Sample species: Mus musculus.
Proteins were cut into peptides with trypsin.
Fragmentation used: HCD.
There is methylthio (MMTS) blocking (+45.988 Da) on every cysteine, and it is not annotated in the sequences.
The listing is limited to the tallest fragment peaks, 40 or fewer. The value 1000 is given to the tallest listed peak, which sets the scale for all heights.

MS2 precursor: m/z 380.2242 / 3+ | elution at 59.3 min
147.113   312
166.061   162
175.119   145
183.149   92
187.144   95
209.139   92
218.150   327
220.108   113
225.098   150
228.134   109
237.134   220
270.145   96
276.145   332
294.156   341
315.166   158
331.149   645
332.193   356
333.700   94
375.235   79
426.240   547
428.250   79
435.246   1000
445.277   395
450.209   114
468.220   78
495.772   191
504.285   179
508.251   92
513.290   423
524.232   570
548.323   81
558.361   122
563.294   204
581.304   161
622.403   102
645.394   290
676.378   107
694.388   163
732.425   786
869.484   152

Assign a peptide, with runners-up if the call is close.
LGVHSSILNAK, 99%

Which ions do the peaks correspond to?
y8²⁺ = 435.246 | y7 = 732.425 | y8-H2O²⁺ = 426.240 | y10²⁺ = 513.290 | y4 = 445.277 | y3 = 332.193 | internal GVH = 294.156 | y2 = 218.150 | y1 = 147.113 | y6 = 645.394 | internal VH = 237.134 | b6-H2O = 563.294 | y10-H2O²⁺ = 504.285 | b7 = 694.388 | b6 = 581.304 | y3-NH3 = 315.166 | y8 = 869.484 | internal HS = 225.098 | y5 = 558.361 | internal LN = 228.134 | b7-H2O = 676.378 | internal VH-CO = 209.139 | y4-NH3 = 428.250

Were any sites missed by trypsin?
None present.